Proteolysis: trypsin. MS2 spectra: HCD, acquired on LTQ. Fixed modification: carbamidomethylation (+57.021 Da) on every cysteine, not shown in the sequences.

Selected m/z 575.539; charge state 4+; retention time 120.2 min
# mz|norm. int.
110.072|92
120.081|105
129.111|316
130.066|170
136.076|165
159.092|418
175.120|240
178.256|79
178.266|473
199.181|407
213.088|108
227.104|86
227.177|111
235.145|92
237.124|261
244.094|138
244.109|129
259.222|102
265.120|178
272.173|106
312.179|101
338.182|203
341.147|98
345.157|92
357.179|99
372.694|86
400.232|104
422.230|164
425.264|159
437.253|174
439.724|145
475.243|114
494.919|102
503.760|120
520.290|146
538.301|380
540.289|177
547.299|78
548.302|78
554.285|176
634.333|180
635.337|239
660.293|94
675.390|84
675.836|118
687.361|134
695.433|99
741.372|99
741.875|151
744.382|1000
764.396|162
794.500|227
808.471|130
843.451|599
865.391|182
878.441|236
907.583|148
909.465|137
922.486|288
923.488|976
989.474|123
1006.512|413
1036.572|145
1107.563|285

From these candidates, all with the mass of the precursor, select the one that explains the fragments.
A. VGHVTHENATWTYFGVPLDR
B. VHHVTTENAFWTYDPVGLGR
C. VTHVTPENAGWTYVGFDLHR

Choice C, VTHVTPENAGWTYVGFDLHR. Matched ions (b and y): 1 for A, 3 for B and 19 for C.

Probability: 0.99
Peaks accounted for: 175.120 is y1; 312.179 is y2; 425.264 is y3; 540.289 is y4; 687.361 is y5; 744.382 is y6; 372.694 is y6(2+); 843.451 is y7; 422.230 is y7(2+); 1107.563 is y9; 554.285 is y9(2+); 675.836 is y11(2+); 338.182 is b3; 437.253 is b4; 538.301 is b5; 764.396 is b7; 878.441 is b8; 439.724 is b8(2+); 475.243 is b9(2+); 520.290 is b5-H2O; 989.474 is b10-NH3; 227.104 is int. PE; 237.124 is int. TY-CO; 244.094 is int. EN; 244.109 is int. GW; 265.120 is int. TY; 341.147 is int. PEN; 345.157 is int. GWT; 110.072 is H immonium; 120.081 is F immonium; 136.076 is Y immonium; 159.092 is W immonium